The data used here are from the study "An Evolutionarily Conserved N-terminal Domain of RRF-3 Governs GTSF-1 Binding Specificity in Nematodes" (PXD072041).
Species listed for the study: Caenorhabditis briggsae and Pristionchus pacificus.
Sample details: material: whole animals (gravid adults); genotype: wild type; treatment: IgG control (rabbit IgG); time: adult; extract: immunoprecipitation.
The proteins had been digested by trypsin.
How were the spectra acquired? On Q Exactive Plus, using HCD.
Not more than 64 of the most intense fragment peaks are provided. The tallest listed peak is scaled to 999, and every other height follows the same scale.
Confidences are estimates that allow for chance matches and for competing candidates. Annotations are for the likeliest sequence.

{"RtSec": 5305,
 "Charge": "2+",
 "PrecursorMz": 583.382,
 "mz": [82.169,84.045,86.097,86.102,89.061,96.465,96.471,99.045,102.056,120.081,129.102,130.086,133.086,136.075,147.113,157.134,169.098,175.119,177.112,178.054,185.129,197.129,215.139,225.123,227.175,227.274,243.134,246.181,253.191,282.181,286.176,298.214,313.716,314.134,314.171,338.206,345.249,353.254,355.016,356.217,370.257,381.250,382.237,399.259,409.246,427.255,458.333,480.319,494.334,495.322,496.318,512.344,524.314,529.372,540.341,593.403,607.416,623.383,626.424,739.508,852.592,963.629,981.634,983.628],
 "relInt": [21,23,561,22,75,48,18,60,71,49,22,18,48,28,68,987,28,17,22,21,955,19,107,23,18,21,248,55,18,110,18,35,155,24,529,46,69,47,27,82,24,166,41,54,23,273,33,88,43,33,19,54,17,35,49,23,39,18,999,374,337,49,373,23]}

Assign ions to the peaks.
y6	626.424
a2	157.134
b2	185.129
imm. L/I	86.097
b3	314.171
y7	739.508
y9	981.634
y8	852.592
b4	427.255
internal LE	243.134
internal PALV	381.250
y6^2	313.716
internal LPA	282.181
internal LE-CO	215.139
internal PALVV	480.319
internal LEL	356.217
imm. E	102.056
y3	345.249
y1	147.113
y2	246.181
y5-NH3	512.344
a4	399.259
b5	540.341
y9-H2O	963.629
internal LEL-H2O	338.206
y5	529.372
y4	458.333
internal PA	169.098
y7^2	370.257
imm. E-H2O	84.045
internal LE-H2O	225.123
b4-H2O	409.246
y1-H2O	129.102
a3	286.176
y1-NH3	130.086
internal LL	227.175

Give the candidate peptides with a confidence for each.
#1 ALELLPALVVK, very high

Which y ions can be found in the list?
y1, y2, y3, y4, y5, y6, y7, y8 and y9.

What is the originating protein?
Cct-8 (WBGene00280215, A0A2A6CM09, Pristionchus pacificus), residues 150 to 160.

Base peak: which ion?
The peak at m/z 626.424 comes from y6, that is, the last 6 residues (PALVVK), charge 1+.

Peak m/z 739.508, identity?
m/z 739.508 corresponds to y7, i.e. the last 7 residues (LPALVVK), charge 1+.